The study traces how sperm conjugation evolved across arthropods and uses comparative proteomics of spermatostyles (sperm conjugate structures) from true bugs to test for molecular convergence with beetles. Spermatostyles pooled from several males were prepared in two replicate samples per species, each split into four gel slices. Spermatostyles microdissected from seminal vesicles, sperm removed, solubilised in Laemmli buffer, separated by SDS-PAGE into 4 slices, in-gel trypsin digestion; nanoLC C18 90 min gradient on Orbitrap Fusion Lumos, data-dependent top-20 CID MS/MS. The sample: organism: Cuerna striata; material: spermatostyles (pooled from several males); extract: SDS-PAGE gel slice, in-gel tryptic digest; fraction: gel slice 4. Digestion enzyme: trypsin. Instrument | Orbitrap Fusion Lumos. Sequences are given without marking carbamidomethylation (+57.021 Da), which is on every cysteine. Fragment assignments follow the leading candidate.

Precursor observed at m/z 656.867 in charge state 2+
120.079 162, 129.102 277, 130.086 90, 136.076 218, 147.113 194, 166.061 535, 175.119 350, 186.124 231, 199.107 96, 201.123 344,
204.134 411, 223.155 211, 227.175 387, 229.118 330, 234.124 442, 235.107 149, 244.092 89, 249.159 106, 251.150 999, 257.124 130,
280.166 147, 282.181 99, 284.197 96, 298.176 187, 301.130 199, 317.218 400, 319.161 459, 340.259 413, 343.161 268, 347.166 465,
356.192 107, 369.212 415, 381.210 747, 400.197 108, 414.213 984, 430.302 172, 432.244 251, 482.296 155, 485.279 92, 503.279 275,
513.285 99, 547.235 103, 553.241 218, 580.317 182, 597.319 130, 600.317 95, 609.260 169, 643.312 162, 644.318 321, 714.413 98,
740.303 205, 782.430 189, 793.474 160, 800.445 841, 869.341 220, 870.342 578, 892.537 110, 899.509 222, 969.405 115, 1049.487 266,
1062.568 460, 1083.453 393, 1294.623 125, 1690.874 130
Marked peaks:
- 129.102: y1-18
- 130.086: y1-17
- 136.076: Y immonium
- 147.113: y1
- 186.124: y2-18
- 204.134: y2
- 223.155: a2
- 251.150: b2
- 280.166: internal VPT-18
- 284.197: internal VAI
- 298.176: internal VPT
- 319.161: y3
- 356.192: b6^2+
- 369.212: internal PTVA
- 400.197: internal HYV
- 414.213: b3
- 432.244: y4
- 482.296: internal PTVAI
- 503.279: y5
- 513.285: b4
- 597.319: internal PTVAIN[+0.9840]
- 600.317: y11^2+
- 782.430: y8-18
- 800.445: y8
- 899.509: y9
- 1062.568: y10
Sequences that fit:
1. IHYVPTVAIN[+0.9840]GK	0.99
Calculated mass: 1311.7187 Da; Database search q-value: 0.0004; Neutral mass: 1311.719 Da; Order taken from the database: P5-T6